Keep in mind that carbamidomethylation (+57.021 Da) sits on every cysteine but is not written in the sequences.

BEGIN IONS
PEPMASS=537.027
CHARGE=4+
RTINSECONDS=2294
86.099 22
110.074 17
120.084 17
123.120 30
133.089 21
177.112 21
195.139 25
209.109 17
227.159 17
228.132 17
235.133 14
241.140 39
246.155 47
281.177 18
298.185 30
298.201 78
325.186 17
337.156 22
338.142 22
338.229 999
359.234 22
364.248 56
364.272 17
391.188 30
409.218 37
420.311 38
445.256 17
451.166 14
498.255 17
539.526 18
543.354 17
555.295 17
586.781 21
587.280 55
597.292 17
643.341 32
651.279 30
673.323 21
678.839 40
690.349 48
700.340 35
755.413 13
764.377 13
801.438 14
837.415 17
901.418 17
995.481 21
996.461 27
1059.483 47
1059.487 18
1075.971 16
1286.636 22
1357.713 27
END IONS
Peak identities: 86.099 immonium L/I; 110.074 immonium H; 228.132 b2; 246.155 y2; 586.781 y10^2; 587.280 y5-CH4SO; 643.341 y11^2; 651.279 y5; 673.323 b6-NH3; 678.839 y12^2; 690.349 b6; 837.415 y7-CH4SO; 901.418 y7; 1059.487 y9
Putative peptide: LNYVEAVALISAHIM(+15.99)EEAR
Confidence in the match: 90%
Mods: oxidation on M15
Monoisotopic mass: 2144.0936 Da
Share of listed intensity explained: 17%
Bond coverage: 9 of 18
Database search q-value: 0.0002
Species: Helicobacter pylori
Neutral mass: 2144.079 Da

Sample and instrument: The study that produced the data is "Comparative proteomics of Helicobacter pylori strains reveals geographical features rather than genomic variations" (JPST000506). Recorded for this sample: organism: Helicobacter pylori. Proteins were cut into peptides with trypsin.